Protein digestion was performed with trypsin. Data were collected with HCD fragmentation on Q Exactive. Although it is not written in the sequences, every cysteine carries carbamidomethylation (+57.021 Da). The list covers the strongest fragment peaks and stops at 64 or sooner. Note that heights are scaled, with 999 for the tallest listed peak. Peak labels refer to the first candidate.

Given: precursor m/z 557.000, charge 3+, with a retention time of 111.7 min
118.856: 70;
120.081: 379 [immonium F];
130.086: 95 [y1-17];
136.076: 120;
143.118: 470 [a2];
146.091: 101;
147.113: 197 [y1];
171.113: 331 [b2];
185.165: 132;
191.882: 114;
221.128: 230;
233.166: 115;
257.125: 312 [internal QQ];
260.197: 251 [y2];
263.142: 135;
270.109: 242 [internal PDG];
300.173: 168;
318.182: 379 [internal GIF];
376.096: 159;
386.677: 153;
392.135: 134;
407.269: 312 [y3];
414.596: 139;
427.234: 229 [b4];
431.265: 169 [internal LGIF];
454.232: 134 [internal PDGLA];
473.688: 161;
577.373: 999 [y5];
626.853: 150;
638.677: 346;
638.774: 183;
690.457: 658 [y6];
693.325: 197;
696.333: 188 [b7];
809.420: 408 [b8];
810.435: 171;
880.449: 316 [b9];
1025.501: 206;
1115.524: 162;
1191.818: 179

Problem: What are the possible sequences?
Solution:
1) AVQQPDGLAVLGIFLK - 0.99

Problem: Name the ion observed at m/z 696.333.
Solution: Ion b7 is the peak at m/z 696.333: the first 7 residues (AVQQPDG), charge 1+.

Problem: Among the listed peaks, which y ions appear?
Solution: y1, y2, y3, y5 and y6.

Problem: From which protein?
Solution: Carbonic anhydrase 2 (Ca2, P00920), residues 133 to 148.

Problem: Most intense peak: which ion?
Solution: m/z 577.373 represents y5, namely the last 5 residues (GIFLK), charge 1+.